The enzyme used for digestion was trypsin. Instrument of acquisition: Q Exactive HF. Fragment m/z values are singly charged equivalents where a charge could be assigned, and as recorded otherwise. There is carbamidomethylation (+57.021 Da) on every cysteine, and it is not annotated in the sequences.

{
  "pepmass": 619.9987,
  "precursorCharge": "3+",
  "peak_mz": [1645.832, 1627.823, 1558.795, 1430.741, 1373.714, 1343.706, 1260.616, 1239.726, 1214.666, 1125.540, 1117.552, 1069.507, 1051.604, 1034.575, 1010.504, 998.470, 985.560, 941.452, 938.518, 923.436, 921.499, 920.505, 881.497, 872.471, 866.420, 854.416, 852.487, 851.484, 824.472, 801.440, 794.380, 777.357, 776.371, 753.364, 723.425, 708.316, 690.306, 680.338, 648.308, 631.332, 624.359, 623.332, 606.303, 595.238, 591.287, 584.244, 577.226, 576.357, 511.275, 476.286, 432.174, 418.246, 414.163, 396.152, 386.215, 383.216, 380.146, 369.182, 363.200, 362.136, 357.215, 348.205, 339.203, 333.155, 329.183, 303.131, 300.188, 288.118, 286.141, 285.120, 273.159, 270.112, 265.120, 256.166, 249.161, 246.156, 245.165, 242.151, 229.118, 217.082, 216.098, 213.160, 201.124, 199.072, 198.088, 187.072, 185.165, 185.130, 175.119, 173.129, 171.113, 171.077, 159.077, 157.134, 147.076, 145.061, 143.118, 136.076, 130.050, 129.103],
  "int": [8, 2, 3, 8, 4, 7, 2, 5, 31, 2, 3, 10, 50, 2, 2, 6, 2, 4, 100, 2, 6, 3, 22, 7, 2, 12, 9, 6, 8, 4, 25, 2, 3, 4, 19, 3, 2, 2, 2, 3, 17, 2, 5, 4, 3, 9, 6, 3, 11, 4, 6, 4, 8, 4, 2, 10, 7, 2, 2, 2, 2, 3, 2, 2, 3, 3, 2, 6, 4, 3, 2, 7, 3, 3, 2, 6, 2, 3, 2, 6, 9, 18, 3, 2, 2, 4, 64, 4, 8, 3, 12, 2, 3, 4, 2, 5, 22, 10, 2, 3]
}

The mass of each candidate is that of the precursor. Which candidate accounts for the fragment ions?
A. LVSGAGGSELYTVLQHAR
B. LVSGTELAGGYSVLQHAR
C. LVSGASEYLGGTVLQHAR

C, which is LVSGASEYLGGTVLQHAR. Matches among the b and y ions: 14 for A, 11 for B and 18 for C.

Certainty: 0.99
Fragment ions:
y9 938.518
a2 185.165
y10 1051.604
y11 1214.666
y8 881.497
int(LG-CO) 143.118
y6 723.425
b2 213.160
y5 624.359
int(LG) 171.113
y4 511.275
y3 383.216
imm(Y) 136.076
int(SGA) 216.098
y16 1645.832
y7 824.472
y13 1430.741
y1 175.119
int(SEY) 380.146
y12 1343.706
y9-NH3 921.499
int(ASE) 288.118
y2 246.156
int(SE) 217.082
int(SG) 145.061
int(LQ) 242.151
y9-H2O 920.505
int(TV-CO) 173.129
b12-H2O 1117.552
int(AS) 159.077
int(SGAS) 303.131
int(TV) 201.124
y15 1558.795
int(LGGT) 329.183
int(SE-H2O) 199.072
int(SEY-H2O) 362.136
b3 300.188
b4-H2O 339.203
y16-H2O 1627.823
b4 357.215
y10-NH3 1034.575
int(SGA-H2O) 198.088